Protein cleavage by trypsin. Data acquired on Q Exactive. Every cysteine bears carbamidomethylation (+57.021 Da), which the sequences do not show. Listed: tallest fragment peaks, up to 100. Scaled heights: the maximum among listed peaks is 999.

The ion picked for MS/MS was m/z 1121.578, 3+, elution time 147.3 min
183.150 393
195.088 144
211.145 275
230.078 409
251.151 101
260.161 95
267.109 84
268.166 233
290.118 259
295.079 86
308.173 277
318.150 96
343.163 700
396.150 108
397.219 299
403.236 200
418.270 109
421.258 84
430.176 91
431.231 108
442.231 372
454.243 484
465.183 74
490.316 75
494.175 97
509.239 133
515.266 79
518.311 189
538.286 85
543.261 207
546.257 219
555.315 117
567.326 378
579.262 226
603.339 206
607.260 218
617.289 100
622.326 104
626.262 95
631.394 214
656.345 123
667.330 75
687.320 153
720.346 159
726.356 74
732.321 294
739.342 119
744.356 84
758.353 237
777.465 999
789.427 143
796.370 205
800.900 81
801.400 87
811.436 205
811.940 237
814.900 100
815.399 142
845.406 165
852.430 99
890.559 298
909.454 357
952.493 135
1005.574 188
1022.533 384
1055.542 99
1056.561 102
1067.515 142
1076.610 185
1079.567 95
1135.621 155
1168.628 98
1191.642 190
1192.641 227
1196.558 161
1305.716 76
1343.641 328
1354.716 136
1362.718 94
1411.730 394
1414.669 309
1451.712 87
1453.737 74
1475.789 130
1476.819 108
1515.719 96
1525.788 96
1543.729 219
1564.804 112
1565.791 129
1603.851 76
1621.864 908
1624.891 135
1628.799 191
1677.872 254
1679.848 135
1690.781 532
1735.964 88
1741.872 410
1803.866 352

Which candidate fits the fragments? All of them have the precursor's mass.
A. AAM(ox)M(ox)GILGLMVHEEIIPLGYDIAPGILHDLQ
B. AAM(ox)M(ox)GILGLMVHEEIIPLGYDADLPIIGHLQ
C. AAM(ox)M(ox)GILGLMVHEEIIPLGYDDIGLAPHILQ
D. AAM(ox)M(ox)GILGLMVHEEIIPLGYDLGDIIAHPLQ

It is B, AAM(ox)M(ox)GILGLMVHEEIIPLGYDADLPIIGHLQ. b and y ions that find a matching peak: 16 for A, 22 for B, 16 for C and 16 for D.

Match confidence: 99%
Matched peaks:
260.161,y2
268.166,int. PLG
290.118,b3
308.173,int. IGH
318.150,int. M(ox)GI
396.150,int. HEE
397.219,y3
421.258,int. IIGH
430.176,b5-CH4SO
431.231,int. M(ox)GIL
454.243,y4
465.183,int. M(ox)M(ox)GI
494.175,b5
509.239,int. HEEI
518.311,int. PIIGH
543.261,b6-CH4SO
546.257,int. PLGYD
567.326,y5
579.262,a6
607.260,b6
631.394,int. PIIGHL
656.345,b7-CH4SO
720.346,b7
758.353,b14++
777.465,y7
811.436,y15++
811.940,y15++ 13C
814.900,b15++
815.399,b15++ 13C
890.559,y8
1005.574,y9
1056.561,b11-CH4SO
1076.610,y10
1191.642,y11
1192.641,y11 13C
1354.716,y12
1411.730,y13
1451.712,b14-CH4SO
1515.719,b14
1603.851,y15-H2O
1621.864,y15
1628.799,b15
1677.872,b16-CH4SO
1741.872,b16